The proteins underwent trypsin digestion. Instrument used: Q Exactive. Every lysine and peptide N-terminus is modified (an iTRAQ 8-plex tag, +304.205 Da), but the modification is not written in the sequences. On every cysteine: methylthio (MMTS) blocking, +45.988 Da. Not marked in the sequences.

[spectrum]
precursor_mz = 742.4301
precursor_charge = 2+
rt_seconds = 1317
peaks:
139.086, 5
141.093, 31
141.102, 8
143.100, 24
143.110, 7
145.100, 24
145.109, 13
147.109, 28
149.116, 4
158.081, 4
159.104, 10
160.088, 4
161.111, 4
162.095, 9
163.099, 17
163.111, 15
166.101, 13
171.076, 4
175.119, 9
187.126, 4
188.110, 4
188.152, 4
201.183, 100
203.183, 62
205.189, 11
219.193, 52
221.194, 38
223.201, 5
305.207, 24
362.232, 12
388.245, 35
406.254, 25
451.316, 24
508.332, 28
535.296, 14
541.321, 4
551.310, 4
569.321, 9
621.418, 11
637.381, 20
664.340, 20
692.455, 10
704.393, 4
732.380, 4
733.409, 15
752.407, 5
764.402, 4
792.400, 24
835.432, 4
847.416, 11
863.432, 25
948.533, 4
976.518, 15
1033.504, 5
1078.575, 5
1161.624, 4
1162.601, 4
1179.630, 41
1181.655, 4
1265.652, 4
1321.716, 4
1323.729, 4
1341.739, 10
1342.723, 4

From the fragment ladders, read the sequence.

For the precursor at m/z 742.4301 in charge state 2+, the neutral mass is 1482.846 Da.

y ions, from the C-terminus, starting at water plus a proton (19.018):
y1 451.316: +432.298 = K(+304.21)
y2 508.332: +57.016 = G
y3 621.418: +113.086 = L/I
y4 692.455: +71.037 = A
Delta (MH+ - last y): 791.40 = an unassigned stretch

Start at 1.007 (a proton) and follow the b series from the N-terminus:
b1 406.254: +405.247 = T with the terminal +304.21
b2 535.296: +129.042 = E
b3 664.340: +129.044 = E
b4 792.400: +128.060 = Q
b5 863.432: +71.032 = A
b6 976.518: +113.086 = L/I
The whole peptide (MH+ - H2O) lies 489.32 above the last b ion, matching a gap that fits G + K(+304.21) (order open)

Spectrum assigned to TEEQAIGK (calc. 1482.850 Da). Note that the steps do not separate L from I.

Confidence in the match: high, 99%
Explained peaks: 305.207 -> whole tag; 406.254 -> b1; 451.316 -> y1; 508.332 -> y2; 535.296 -> b2; 621.418 -> y3; 664.340 -> b3; 692.455 -> y4; 733.409 -> precursor-18(2+); 764.402 -> a4; 792.400 -> b4; 863.432 -> b5; 976.518 -> b6